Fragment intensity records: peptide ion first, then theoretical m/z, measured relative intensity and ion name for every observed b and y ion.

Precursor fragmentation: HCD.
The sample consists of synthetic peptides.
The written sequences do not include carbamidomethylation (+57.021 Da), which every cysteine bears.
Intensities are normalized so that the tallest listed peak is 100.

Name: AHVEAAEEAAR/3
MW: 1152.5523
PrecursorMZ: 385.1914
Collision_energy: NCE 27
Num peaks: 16
159.100 4 y3²⁺
175.119 33 y1
209.103 35 b2
246.156 35 y2
254.629 2 b5²⁺
290.148 2 b6²⁺
308.172 26 b3
317.193 86 y3
437.214 37 b4
446.236 100 y4
508.251 93 b5
575.278 53 y5
579.289 57 b6
646.315 3 y6
708.331 18 b7
837.374 3 b8

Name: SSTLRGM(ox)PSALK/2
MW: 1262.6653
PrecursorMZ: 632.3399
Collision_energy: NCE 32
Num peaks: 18
147.113 100 y1
175.071 11 b2
260.197 55 y2
276.119 5 b3
331.234 20 y3
375.184 11 b7²⁺
418.266 6 y4
423.711 3 b8²⁺
467.227 12 b9²⁺
502.745 15 b10²⁺
515.319 20 y5
545.304 14 b5
602.326 7 b6
719.376 12 y7
749.361 47 b7
933.446 13 b9
1004.483 64 b10
1117.567 24 b11

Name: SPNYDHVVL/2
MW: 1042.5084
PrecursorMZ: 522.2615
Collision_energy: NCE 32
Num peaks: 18
132.102 22 y1
185.092 22 b2
231.170 37 y2
299.135 3 b3
357.646 62 b6²⁺
407.180 32 b7²⁺
456.714 4 b8²⁺
462.198 3 b4
467.298 5 y4
478.745 16 y8²⁺
577.225 14 b5
582.325 4 y5
714.284 100 b6
745.388 6 y6
813.353 37 b7
859.431 19 y7
912.421 5 b8
956.484 3 y8

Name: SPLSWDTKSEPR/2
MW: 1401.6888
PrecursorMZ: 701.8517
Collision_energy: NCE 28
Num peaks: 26
175.119 5 y1
185.092 24 b2
272.172 100 y2
298.176 23 b3
359.198 1 y6²⁺
385.208 24 b4
401.214 7 y3
488.246 19 y4
509.751 6 y8²⁺
553.267 41 y9²⁺
571.287 5 b5
609.809 25 y10²⁺
614.796 2 b11²⁺
616.341 11 y5
658.336 40 y11²⁺
686.314 15 b6
717.389 32 y6
787.362 5 b7
832.416 46 y7
915.457 9 b8
1002.489 6 b9
1018.495 40 y8
1105.527 61 y9
1131.532 43 b10
1218.611 19 y10
1228.584 1 b11